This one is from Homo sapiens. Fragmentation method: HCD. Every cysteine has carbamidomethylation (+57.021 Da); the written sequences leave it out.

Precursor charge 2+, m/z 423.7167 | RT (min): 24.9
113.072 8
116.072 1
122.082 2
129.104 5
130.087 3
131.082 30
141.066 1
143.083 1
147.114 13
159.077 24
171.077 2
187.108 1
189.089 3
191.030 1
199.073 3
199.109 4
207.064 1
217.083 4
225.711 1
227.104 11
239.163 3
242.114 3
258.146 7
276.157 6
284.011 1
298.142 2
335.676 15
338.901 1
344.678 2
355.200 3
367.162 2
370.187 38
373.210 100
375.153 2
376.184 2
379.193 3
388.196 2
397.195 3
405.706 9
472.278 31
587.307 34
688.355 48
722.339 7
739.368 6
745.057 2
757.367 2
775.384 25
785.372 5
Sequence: ASTDVPEK
Match probability: 99%
Modifications: none | Formula: C35H59N9O15 | Calculated monoisotopic mass: 845.4131 Da | Mass error: +6.8 ppm | Explained intensity: 79% | Protein: Nucleoporin Nup43 (NUP43, Q8NFH3) | Location: 291-298 | Taxon: Homo sapiens
Fragment assignments:
129.104: y1-H2O
130.087: y1-NH3
131.082: a2
141.066: b2-H2O
147.114: y1
159.077: b2
171.077: int(ST-H2O)
189.089: int(ST)
199.073: int(TD-H2O)
199.109: int(PE-CO)
217.083: int(TD)
227.104: int(PE)
242.114: b3-H2O
258.146: y2-H2O
276.157: y2
335.676: y6-H2O²⁺
344.678: y6²⁺
355.200: y3-H2O
373.210: y3
375.153: b4
379.193: y7-H2O²⁺
388.196: y7²⁺
472.278: y4
587.307: y5
688.355: y6
775.384: y7